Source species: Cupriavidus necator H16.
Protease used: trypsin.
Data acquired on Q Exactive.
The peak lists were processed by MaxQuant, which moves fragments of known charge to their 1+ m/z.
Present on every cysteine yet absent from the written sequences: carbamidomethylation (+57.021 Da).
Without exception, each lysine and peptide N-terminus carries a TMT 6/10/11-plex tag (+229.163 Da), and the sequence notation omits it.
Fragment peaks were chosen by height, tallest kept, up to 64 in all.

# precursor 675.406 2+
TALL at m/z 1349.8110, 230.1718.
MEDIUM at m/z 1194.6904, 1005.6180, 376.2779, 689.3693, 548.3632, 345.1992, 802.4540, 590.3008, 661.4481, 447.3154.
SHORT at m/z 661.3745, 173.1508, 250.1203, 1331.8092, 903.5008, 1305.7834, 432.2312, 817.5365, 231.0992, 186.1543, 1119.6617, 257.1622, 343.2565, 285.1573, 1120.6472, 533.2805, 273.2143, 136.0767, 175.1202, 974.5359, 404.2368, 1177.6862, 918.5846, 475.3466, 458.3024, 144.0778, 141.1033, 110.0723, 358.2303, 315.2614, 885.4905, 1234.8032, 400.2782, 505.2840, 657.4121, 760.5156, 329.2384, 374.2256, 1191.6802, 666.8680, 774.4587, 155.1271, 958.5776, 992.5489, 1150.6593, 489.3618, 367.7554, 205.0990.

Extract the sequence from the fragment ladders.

Given a precursor m/z of 675.406 and a charge of 2+, the neutral mass equals 1348.797 Da.

y ions read from the C-terminal end; the starting point is water plus a proton (19.018):
y1 376.2779: +357.2601 = K(+229.16)
y2 447.3154: +71.0375 = A
y3 548.3632: +101.0478 = T
y4 661.4481: +113.0849 = L/I
y5 760.5156: +99.0675 = V
y6 817.5365: +57.0209 = G
y7 918.5846: +101.0481 = T
y8 1005.6180: +87.0334 = S
Delta (MH+ - last y): 344.19 = D with the terminal +229.16

Reading the b ions from the N-terminus, with a proton (1.007) as the start:
b1 345.1992: +344.1919 = D with the terminal +229.16
b2 432.2312: +87.0320 = S
b3 533.2805: +101.0493 = T
b4 590.3008: +57.0203 = G
b5 689.3693: +99.0685 = V
b6 802.4540: +113.0847 = L/I
b7 903.5008: +101.0468 = T
b8 974.5359: +71.0351 = A
Step from the final b ion to the whole peptide (MH+ - H2O): 357.26 = K(+229.16)

matched_peptide = DSTGVITAK; calculated_mass = 1348.797 Da. The steps do not tell L from I, so the letters chosen there are not shown by the ladders.

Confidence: 0.99
Annotation: 1349.8110: p, 230.1718: tag ion, 1005.6180: y8, 376.2779: y1, 689.3693: b5, 548.3632: y3, 345.1992: b1, 802.4540: b6, 590.3008: b4, 661.4481: y4, 447.3154: y2, 661.3745: a5, 903.5008: b7, 432.2312: b2, 817.5365: y6, 533.2805: b3, 974.5359: b8, 404.2368: a2, 918.5846: y7, 885.4905: b7-H2O, 505.2840: a3, 760.5156: y5, 774.4587: a6